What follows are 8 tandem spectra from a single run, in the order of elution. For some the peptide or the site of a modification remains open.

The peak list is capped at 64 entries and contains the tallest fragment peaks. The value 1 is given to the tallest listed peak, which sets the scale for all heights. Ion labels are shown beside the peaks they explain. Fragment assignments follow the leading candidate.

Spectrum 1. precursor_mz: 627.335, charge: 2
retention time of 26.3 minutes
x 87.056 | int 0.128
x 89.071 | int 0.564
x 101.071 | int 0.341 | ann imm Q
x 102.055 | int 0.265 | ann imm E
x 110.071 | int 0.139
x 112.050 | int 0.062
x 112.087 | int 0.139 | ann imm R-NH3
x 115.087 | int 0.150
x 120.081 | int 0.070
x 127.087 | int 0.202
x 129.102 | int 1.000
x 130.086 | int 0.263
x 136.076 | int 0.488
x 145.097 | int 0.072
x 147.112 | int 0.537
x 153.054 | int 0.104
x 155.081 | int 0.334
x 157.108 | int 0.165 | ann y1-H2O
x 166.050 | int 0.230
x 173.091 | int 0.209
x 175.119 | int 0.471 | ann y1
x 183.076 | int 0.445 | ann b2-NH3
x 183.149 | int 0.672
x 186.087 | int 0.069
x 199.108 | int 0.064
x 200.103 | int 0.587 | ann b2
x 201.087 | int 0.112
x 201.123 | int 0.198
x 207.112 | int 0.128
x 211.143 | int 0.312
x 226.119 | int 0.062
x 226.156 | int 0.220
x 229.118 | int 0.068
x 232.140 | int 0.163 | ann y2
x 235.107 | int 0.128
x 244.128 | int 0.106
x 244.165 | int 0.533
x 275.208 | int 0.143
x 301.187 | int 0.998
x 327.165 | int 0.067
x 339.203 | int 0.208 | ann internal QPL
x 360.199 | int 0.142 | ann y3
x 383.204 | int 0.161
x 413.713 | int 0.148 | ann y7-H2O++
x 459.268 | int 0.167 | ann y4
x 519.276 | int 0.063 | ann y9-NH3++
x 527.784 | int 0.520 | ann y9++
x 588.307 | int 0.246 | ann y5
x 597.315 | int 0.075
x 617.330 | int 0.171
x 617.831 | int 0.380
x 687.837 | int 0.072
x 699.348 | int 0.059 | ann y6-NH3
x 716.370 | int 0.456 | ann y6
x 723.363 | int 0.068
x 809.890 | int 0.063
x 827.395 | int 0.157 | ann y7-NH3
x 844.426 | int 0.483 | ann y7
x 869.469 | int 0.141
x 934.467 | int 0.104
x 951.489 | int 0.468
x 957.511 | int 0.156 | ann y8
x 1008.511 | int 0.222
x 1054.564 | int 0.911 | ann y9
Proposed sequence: AQPLQQEVQGR (confidence 0.99)

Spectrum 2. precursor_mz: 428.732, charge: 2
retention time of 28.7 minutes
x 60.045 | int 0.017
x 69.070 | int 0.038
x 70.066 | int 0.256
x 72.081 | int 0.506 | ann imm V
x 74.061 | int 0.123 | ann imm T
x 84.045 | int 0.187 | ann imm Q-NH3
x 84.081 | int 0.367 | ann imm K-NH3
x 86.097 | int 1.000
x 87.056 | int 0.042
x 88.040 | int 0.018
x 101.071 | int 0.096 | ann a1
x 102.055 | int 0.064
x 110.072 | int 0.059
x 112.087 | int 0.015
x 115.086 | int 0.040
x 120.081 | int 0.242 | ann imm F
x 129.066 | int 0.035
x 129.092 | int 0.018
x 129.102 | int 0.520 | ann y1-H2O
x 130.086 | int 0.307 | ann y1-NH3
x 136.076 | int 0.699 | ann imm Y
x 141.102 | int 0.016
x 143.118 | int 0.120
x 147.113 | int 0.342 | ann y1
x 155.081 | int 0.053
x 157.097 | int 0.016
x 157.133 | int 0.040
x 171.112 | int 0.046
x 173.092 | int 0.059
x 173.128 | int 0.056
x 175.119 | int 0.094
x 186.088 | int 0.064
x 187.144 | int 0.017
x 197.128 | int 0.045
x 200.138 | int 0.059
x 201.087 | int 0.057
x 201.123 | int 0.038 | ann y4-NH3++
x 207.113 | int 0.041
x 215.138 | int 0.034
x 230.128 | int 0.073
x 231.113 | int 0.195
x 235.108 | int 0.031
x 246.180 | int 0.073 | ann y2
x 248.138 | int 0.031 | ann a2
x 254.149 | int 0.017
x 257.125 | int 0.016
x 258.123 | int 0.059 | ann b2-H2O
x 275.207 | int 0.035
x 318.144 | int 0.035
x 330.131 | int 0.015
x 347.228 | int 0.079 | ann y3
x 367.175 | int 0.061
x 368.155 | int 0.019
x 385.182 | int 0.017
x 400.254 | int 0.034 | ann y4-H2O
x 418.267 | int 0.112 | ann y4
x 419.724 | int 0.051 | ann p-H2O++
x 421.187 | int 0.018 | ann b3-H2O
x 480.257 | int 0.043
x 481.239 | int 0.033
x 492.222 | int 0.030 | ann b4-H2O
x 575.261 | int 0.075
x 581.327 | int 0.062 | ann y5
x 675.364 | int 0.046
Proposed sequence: QFYATVK (confidence 0.99)

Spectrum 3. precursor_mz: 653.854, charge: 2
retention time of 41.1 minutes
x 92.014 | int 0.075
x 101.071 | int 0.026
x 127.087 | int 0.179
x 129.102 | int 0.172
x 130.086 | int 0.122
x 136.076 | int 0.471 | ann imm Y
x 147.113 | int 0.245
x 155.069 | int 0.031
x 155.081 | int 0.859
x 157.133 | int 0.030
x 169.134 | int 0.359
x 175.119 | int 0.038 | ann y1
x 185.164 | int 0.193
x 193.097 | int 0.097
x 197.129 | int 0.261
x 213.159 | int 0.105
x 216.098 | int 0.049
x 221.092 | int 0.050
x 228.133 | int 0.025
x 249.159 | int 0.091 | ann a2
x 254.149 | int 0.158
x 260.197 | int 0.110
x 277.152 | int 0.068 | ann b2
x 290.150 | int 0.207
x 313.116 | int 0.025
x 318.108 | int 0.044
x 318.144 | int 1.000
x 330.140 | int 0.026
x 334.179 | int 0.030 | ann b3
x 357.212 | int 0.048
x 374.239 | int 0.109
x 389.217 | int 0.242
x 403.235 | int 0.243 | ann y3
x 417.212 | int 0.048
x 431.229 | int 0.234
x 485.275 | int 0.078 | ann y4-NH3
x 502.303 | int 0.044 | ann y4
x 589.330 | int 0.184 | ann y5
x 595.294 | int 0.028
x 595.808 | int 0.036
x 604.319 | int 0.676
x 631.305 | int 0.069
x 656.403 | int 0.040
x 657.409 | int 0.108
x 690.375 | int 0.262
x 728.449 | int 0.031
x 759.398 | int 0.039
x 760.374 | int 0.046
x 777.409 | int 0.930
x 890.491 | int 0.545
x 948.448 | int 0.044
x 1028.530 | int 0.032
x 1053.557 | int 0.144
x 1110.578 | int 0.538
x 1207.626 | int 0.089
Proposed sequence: LYGEAIASVVER (confidence 0.55)

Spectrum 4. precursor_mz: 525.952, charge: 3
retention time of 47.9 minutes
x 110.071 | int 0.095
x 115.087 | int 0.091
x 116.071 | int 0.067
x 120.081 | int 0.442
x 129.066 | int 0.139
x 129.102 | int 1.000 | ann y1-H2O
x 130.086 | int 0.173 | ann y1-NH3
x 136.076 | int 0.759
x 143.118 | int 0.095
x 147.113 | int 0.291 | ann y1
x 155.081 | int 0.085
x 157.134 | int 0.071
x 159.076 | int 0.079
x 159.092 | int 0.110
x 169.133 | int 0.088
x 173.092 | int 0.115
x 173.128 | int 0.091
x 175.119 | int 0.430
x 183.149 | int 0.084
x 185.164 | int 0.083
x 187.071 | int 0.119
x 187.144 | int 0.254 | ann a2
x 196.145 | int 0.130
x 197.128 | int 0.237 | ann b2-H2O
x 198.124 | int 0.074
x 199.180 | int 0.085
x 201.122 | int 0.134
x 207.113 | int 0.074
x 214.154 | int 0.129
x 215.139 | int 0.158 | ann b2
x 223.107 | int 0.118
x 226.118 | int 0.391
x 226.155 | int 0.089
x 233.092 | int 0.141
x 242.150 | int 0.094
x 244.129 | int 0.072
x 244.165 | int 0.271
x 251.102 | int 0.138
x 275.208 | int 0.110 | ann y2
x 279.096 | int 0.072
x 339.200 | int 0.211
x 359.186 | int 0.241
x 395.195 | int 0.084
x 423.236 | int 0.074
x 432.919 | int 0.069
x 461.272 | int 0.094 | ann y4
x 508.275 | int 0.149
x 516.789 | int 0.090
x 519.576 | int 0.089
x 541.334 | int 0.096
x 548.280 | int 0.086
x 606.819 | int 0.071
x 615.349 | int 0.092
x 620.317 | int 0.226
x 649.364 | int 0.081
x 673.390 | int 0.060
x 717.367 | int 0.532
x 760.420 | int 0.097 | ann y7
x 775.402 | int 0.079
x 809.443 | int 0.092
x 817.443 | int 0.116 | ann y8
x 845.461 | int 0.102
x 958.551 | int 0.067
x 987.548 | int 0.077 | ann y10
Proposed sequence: ITLNM(+15.99)GLGEAVADKK (confidence 0.99)

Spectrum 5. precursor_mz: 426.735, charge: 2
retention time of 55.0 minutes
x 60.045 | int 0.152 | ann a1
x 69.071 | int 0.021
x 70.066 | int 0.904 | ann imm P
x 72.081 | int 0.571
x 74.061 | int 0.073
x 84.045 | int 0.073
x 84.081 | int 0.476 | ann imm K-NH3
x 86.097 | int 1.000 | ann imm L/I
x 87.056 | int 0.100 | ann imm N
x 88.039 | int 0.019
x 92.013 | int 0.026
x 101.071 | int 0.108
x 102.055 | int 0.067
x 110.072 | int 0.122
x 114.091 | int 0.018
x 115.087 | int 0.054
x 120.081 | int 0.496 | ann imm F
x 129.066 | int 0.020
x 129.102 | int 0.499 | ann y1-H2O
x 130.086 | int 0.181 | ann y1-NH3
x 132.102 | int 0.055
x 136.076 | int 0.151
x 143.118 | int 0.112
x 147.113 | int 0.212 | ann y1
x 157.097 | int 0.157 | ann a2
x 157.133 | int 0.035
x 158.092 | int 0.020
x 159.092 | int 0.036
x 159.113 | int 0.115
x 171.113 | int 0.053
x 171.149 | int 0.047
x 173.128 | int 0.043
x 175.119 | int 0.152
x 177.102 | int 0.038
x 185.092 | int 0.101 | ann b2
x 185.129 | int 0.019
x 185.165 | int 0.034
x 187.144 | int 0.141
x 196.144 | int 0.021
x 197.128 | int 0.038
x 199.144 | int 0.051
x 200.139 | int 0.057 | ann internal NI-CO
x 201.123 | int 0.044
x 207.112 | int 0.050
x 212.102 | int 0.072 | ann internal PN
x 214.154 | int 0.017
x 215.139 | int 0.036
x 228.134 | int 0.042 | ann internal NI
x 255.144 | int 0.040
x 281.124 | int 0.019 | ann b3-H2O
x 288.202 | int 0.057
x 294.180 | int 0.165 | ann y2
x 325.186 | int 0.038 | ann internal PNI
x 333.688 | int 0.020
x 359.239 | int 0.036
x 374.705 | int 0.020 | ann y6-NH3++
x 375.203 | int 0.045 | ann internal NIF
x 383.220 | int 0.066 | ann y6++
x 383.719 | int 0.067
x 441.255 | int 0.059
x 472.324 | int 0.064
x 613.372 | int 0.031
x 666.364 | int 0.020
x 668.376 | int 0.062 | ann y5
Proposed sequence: SPNIFFK (confidence 0.99)

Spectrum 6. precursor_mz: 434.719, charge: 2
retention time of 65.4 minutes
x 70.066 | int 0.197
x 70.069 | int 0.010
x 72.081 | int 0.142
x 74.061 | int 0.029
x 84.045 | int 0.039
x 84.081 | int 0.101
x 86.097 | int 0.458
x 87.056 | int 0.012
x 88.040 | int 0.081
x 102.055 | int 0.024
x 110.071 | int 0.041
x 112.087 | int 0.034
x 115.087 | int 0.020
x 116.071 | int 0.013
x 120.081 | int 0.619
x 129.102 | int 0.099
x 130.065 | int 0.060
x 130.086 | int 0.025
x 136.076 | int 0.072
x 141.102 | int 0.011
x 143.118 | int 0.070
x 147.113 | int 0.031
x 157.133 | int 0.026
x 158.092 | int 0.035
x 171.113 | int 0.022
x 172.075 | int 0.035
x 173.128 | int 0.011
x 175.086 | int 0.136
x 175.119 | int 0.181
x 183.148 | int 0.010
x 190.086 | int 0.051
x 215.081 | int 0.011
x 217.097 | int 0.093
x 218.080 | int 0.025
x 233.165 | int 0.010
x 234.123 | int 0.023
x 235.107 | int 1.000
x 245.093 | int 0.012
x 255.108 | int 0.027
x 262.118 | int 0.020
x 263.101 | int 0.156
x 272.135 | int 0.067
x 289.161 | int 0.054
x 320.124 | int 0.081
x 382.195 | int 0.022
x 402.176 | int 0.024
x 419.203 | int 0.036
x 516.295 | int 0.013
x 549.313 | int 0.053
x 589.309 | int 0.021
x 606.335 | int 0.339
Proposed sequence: no peptide assigned

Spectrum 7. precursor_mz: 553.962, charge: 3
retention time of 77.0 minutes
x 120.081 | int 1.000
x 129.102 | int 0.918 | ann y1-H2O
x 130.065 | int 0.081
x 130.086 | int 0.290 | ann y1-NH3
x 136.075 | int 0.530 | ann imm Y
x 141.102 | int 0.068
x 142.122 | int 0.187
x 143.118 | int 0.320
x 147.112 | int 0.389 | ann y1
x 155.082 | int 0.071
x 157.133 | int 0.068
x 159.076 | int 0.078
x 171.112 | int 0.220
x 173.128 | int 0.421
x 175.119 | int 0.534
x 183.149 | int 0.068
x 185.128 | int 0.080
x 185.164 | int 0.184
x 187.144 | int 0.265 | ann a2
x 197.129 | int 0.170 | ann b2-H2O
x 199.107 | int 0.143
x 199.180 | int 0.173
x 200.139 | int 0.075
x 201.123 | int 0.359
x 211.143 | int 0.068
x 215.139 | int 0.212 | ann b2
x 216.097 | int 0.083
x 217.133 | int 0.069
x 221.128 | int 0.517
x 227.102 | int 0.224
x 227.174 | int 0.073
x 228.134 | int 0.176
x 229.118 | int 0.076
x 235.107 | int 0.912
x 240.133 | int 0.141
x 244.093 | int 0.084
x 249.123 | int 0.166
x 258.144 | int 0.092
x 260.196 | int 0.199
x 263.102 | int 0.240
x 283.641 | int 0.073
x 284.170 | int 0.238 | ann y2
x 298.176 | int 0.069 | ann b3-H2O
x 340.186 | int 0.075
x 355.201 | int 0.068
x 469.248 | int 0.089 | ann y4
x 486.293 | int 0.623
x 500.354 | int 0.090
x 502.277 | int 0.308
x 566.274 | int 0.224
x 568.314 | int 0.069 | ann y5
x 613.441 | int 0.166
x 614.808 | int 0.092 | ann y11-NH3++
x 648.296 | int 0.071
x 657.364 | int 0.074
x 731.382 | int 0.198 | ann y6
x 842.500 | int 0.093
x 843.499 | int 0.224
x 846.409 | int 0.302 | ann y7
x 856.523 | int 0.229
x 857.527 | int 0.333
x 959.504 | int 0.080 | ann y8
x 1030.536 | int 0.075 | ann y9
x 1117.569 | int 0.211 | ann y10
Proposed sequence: ITTVQSAIDYVNAHK (confidence 0.99)

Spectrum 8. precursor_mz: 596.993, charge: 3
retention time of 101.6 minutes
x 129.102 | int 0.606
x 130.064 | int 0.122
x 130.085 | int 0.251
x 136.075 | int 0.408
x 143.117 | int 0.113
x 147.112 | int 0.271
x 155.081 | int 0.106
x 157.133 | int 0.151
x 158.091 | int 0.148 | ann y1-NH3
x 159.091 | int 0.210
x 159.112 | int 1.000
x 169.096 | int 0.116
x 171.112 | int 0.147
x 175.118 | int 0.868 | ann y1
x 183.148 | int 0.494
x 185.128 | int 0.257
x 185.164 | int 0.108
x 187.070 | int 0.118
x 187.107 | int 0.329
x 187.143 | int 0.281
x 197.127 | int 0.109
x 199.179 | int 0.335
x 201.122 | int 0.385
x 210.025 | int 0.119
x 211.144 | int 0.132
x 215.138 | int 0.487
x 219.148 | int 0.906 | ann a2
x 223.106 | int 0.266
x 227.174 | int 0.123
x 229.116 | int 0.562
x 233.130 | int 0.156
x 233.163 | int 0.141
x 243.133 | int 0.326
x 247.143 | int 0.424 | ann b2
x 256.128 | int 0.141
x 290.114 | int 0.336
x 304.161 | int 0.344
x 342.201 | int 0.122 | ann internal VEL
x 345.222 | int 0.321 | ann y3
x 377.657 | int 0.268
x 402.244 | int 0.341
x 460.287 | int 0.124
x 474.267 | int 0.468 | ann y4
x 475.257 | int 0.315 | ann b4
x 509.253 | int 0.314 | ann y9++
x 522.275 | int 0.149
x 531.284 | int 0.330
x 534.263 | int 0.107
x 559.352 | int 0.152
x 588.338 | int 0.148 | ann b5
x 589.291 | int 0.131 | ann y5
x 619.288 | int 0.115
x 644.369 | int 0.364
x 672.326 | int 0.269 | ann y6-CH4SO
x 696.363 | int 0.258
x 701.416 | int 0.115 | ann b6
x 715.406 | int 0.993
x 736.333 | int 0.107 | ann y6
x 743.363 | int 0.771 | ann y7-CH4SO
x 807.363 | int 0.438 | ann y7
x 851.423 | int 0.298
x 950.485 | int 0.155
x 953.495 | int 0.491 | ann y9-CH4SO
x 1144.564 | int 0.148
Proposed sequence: FVVELIAPIAM(+15.99)DEGLR (confidence 0.99)

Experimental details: The enzyme used for digestion was trypsin. These spectra were measured on Q Exactive.